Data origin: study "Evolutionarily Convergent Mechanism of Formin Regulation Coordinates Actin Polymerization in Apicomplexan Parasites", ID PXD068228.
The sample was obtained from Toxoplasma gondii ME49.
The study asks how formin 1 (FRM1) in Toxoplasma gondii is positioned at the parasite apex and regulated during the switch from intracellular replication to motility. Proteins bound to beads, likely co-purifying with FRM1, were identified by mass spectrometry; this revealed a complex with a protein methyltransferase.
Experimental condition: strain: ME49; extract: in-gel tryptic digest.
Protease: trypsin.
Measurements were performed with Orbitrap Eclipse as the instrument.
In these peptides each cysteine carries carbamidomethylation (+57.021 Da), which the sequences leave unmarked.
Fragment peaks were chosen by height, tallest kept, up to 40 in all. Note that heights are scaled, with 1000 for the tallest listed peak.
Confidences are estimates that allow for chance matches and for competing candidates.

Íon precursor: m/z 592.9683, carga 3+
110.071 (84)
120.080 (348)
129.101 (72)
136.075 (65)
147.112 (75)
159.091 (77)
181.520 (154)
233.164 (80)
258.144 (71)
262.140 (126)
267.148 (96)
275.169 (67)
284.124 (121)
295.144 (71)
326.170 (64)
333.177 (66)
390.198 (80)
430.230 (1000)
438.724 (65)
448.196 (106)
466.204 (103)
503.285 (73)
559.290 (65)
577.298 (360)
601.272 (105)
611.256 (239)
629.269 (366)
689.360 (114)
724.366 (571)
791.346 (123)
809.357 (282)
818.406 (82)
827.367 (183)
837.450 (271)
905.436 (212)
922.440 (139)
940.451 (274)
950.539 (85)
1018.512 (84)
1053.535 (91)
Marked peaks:
147.112	y1 +K
262.140	y2 +D
333.177	y3 +A
430.230	y4 +P
577.298	y5 +F
724.366	y6 +F
837.450	y7 +L
950.539	y8 +L
466.204	b4
629.269	b5 +Y
827.367	b7 +PT
940.451	b8 +L
1053.535	b9 +L
129.101	y1-18
559.290	y5-18
448.196	b4-18
611.256	b5-18
809.357	b7-18
922.440	b8-18
601.272	a5
267.148	internal FF-28
284.124	internal PAD
295.144	internal FF
110.071	Imm-H
120.080	Imm-F
136.075	Imm-Y
Interpretation: EAQHYPTLLFFPADK - near certain
Modifications: none
Formula: C85H121N19O23
Theoretical neutral mass: 1775.8883 Da
Precursor error: -2.9 ppm
Bonds covered: 10 of 14
Source protein: Thioredoxin domain-containing protein (TGME49_204480, S8F2N8)
Location: 341-355
Organism: Toxoplasma gondii
Precursor neutral mass: 1775.883 Da